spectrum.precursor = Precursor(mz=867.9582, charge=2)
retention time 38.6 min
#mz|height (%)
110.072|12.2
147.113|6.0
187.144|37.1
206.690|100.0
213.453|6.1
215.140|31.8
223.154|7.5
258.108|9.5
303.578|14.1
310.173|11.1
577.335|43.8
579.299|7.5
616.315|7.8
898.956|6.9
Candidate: TLEQAANVAM(ox)LPGIYK
Posterior probability: 0.90
PTMs: oxidation on M10; Elemental formula: C77H127N19O24S; Calculated mass: 1733.9022 Da; Error: -0.2 ppm; Matched intensity: 46%; Backbone bonds with an ion: 4 of 15; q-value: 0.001; From protein: tRNA-splicing ligase RtcB (rtcB, Q8U0H4); Protein's organism: Pyrococcus furiosus
Ions assigned: 147.11 (y1) | 310.17 (y2) | 577.34 (y5) | 215.14 (b2) | 187.14 (a2) | 258.11 (int(EQ))

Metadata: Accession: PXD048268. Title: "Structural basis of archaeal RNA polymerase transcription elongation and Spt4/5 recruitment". Source organism: Pyrococcus furiosus. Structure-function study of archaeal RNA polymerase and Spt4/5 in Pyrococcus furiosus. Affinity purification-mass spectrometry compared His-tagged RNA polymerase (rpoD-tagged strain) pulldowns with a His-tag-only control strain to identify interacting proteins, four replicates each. The proteins underwent trypsin digestion. These spectra were measured on Q Exactive HF.